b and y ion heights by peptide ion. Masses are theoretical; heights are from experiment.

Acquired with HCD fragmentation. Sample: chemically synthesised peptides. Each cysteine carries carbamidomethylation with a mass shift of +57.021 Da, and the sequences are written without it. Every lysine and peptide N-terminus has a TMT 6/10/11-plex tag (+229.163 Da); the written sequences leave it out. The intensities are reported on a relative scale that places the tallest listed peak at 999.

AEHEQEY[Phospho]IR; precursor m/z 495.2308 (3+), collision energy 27
[
175.119 460 y1
284.158 919 b3++
288.203 240 y2
348.679 999 b4++
394.671 110 y5++
412.709 539 b5++
430.250 400 b2
459.192 190 y6++
527.721 110 y7++
531.233 370 y3
567.309 699 b3
598.745 280 b7++
655.287 100 b8++
660.275 689 y4
696.351 190 b4
788.334 190 y5
917.376 80 y6
]

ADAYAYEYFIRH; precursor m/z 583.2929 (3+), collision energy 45
[
156.077 280 y1
301.207 90 b1
312.178 80 y2
416.234 999 b2
425.262 100 y3
487.271 979 b3
572.330 140 y4
650.335 739 b4
721.372 360 b5
735.394 100 y5
864.436 60 y6
884.435 40 b6
1013.478 20 b7
1027.500 20 y7
]

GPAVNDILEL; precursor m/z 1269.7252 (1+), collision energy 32
[
287.192 110 b1
384.244 10 b2
455.282 220 b3
554.350 280 b4
668.393 150 b5
783.420 999 b6
896.504 360 b7
983.541 20 y9
1009.588 270 b8
1138.631 250 b9
]

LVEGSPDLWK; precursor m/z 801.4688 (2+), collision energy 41
[
343.254 999 b1
376.276 599 y1
442.323 440 b2
562.355 390 y2
571.365 340 b3
628.387 250 b4
675.439 370 y3
715.419 260 b5
790.466 40 y4
887.519 230 y5
927.498 370 b7
974.551 40 y6
1031.572 80 y7
1040.583 60 b8
1160.615 50 y8
1226.662 20 b9
1259.683 40 y9
]

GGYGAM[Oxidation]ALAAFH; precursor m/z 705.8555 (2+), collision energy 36
[
156.077 999 y1
287.192 20 b1
303.145 310 y2
344.213 20 b2
374.182 100 y3
445.219 70 y4
507.276 40 b3
558.303 20 y5
564.298 50 b4
629.341 10 y6
635.335 170 b5
782.370 90 b6
853.408 220 b7
966.492 70 b8
1037.529 90 b9
1108.566 80 b10
1255.634 20 b11
]